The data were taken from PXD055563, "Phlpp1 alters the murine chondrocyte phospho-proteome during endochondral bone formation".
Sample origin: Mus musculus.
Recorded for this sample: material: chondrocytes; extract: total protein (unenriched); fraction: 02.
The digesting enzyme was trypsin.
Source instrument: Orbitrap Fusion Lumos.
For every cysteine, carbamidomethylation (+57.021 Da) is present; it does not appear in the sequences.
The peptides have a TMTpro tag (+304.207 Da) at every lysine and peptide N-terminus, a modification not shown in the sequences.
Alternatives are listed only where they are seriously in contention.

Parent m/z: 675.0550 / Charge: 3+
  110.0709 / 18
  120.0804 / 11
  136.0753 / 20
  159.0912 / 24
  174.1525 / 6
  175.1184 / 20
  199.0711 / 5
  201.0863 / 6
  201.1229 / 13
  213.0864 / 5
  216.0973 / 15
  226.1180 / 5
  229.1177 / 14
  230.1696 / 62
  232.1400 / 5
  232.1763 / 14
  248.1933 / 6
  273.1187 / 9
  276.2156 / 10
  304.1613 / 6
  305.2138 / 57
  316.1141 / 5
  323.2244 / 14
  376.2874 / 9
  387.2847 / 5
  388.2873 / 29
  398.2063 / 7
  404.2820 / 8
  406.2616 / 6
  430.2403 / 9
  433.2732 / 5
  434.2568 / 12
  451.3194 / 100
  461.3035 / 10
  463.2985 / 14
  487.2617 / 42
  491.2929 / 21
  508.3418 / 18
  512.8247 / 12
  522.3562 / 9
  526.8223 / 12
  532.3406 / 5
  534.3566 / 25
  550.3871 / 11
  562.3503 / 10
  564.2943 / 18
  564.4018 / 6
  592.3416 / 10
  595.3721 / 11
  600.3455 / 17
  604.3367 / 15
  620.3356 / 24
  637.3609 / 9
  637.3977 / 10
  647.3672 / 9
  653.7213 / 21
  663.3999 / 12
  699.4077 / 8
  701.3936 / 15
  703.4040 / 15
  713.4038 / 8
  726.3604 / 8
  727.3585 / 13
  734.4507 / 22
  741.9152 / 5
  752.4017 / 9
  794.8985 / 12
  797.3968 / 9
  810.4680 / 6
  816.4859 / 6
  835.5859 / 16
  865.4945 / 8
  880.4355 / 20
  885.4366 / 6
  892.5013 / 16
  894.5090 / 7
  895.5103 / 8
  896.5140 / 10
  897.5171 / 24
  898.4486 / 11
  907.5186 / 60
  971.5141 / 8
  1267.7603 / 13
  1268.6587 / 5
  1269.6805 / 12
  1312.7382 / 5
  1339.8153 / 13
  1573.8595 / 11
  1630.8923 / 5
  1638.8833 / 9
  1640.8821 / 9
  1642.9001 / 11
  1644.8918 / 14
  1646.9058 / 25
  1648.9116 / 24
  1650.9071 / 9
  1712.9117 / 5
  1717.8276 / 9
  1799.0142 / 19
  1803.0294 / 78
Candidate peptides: {"WEKPFEM[Oxidation]K": "confident, 98%"}
PTMs: oxidation on M7 | Precursor mass error: +0.1 ppm | Explained intensity: 29% | Backbone bonds with an ion: 5 of 7 | Protein's organism: Bos taurus | Observed mass: 2022.143 Da | Stretches of unproven order: P4-E6
Fragment assignments:
120.0804 imm F
159.0912 imm W
305.2138 cleaved tag
451.3194 y1
463.2985 a1
491.2929 b1
526.8223 b3^2+
534.3566 y2-64
592.3416 a2
620.3356 b2
653.7213 p-64^3+
663.3999 y3-64
713.4038 b6^2+
810.4680 y4-64
907.5186 y5-64
971.5141 y5
1339.8153 y6-64